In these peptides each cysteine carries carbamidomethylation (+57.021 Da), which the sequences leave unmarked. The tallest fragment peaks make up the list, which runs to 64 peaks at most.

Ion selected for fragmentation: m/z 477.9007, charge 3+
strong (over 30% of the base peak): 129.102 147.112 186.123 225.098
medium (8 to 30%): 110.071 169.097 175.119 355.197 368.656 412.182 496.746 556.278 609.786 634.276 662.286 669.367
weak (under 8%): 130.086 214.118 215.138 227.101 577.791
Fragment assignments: y1 (175.12), y5 (662.29), y8^2 (496.75), y10^2 (609.79), b2 (214.12), b6 (669.37), y10-CH4SO^2 (577.79), a2 (186.12), int(PEK) (355.20)
Top candidate: NVPEKTTPM(+15.99)NER - 90%
PTMs: oxidation on M9; Molecular formula: C58H98N18O22S; Bond coverage: 5 of 11; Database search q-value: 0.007; Species: Pseudomonas putida; Stretches of unproven order: N1-V2, P3-E4, K5-T6, P8-E11

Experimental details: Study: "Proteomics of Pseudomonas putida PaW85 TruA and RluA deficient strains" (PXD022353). The specimen is from Pseudomonas putida KT2440. The sample: strain: PaW85 (KT2440 isogenic); material: whole cells; genotype: rluA deletion; medium: M9 glucose + casamino acids; time: mid-log phase. Proteins were cut into peptides with trypsin. Which instrument? LTQ Orbitrap XL.